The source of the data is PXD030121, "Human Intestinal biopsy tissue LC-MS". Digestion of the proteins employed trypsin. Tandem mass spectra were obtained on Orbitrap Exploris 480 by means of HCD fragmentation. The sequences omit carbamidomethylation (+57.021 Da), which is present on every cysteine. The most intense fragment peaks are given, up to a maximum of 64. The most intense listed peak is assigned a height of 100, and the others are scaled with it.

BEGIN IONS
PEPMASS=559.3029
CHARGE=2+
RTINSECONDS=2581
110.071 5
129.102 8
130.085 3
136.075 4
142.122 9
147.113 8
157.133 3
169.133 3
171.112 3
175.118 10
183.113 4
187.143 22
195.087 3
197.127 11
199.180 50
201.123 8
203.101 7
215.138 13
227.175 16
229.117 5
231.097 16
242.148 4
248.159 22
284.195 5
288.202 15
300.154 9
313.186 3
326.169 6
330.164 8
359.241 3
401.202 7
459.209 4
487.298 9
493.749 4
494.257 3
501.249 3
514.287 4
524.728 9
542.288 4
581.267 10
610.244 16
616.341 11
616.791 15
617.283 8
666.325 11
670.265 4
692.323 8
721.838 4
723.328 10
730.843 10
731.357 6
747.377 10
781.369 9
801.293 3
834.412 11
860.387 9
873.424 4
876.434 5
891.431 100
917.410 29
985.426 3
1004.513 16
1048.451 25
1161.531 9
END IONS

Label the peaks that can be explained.
175.118 → y1
288.202 → y2
359.241 → y3
487.298 → y4
616.341 → y5
747.377 → y6
834.412 → y7
891.431 → y8
1004.513 → y9
227.175 → b2
284.195 → b3
873.424 → y8-H2O
199.180 → a2
313.186 → internal QAL

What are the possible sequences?
LLGSMEQALR
Probability: 99%